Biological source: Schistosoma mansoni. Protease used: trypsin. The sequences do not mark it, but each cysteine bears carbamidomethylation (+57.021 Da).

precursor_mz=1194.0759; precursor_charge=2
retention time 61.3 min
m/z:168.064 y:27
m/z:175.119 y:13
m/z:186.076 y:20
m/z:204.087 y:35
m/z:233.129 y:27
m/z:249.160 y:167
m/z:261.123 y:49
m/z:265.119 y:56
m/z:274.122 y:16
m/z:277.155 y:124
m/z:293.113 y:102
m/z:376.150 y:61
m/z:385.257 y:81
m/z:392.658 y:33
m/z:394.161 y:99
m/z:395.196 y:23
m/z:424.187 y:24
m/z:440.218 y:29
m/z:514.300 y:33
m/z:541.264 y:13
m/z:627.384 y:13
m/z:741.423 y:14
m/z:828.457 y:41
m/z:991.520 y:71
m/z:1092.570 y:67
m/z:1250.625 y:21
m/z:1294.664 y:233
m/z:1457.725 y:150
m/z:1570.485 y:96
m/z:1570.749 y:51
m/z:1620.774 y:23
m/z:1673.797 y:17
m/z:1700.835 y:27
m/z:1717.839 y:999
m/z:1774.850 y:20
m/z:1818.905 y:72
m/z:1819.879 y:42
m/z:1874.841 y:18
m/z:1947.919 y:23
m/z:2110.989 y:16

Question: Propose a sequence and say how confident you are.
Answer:
1. YIYETPYYTTTYSNIEPIR (confidence 0.99)

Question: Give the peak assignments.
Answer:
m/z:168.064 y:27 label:?
m/z:175.119 y:13 label:y1
m/z:186.076 y:20 label:?
m/z:204.087 y:35 label:?
m/z:233.129 y:27 label:int PY-28
m/z:249.160 y:167 label:a2
m/z:261.123 y:49 label:int PY
m/z:265.119 y:56 label:int YT
m/z:274.122 y:16 label:?
m/z:277.155 y:124 label:b2
m/z:293.113 y:102 label:int YE
m/z:376.150 y:61 label:int YET-18
m/z:385.257 y:81 label:y3
m/z:392.658 y:33 label:?
m/z:394.161 y:99 label:int YET
m/z:395.196 y:23 label:?
m/z:424.187 y:24 label:int PYY
m/z:440.218 y:29 label:b3
m/z:514.300 y:33 label:y4
m/z:541.264 y:13 label:?
m/z:627.384 y:13 label:y5
m/z:741.423 y:14 label:y6
m/z:828.457 y:41 label:y7
m/z:991.520 y:71 label:y8
m/z:1092.570 y:67 label:y9
m/z:1250.625 y:21 label:?
m/z:1294.664 y:233 label:y11
m/z:1457.725 y:150 label:y12
m/z:1570.485 y:96 label:?
m/z:1570.749 y:51 label:?
m/z:1620.774 y:23 label:y13
m/z:1673.797 y:17 label:?
m/z:1700.835 y:27 label:y14-17
m/z:1717.839 y:999 label:y14
m/z:1774.850 y:20 label:?
m/z:1818.905 y:72 label:y15
m/z:1819.879 y:42 label:?
m/z:1874.841 y:18 label:?
m/z:1947.919 y:23 label:y16
m/z:2110.989 y:16 label:y17

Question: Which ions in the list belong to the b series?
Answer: b2 and b3.

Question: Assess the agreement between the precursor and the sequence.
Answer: That is an error of +0.1 ppm, since the calculated m/z is 1194.0757.

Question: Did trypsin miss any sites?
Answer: It has none.